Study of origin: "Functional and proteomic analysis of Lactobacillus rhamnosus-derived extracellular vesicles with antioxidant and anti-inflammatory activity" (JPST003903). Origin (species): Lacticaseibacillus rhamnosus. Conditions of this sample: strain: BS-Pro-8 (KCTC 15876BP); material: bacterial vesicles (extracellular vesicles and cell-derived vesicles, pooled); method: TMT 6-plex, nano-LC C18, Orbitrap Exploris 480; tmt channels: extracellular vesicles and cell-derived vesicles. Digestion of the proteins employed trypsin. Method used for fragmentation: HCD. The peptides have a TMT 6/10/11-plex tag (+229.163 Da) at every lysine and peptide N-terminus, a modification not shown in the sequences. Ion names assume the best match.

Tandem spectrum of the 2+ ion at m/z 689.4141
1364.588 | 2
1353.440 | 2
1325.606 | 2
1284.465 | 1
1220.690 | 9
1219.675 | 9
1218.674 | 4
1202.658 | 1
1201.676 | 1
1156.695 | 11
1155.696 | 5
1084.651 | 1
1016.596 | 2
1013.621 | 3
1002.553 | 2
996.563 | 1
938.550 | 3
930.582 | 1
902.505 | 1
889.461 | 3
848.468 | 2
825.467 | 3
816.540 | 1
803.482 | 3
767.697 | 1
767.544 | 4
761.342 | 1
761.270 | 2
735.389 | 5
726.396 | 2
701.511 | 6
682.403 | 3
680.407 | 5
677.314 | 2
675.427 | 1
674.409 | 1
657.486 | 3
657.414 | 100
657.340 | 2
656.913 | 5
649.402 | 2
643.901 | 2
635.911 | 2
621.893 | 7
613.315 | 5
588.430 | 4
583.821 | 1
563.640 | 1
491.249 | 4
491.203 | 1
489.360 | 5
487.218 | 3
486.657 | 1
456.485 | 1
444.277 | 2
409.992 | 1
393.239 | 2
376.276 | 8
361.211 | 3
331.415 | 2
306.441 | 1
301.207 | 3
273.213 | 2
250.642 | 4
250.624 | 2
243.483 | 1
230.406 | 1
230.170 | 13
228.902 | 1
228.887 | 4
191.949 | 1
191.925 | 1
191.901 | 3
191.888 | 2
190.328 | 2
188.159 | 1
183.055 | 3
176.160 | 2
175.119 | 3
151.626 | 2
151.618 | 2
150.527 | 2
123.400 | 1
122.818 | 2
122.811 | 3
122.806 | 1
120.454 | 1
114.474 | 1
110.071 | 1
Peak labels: {"376.276": "y(1)+", "489.360": "y(2)+", "588.430": "y(3)+", "701.511": "y(4)+", "816.540": "y(5)+", "930.582": "y(6)+", "301.207": "b(1)+", "677.314": "b(4)+", "889.461": "b(6)+", "1002.553": "b(7)+", "1013.621": "y(7)-CH4SO+", "613.315": "b(4)-CH4SO+", "726.396": "b(5)-CH4SO+", "825.467": "b(6)-CH4SO+", "938.550": "b(7)-CH4SO+", "273.213": "a(1)+", "657.414": "prec-CH4SO++", "680.407": "prec-H2O++", "230.170": "tag ion"}
Likeliest peptide: AM[+15.9949]NDIVLK
Probability: 90%
Elemental formula: C55[13C]8H110N12[15N]2O17S; Share of listed intensity explained: 49%; Protein: Large ribosomal subunit protein uL1 (rplA, A0A0D6U4U2); Position in protein: 191-198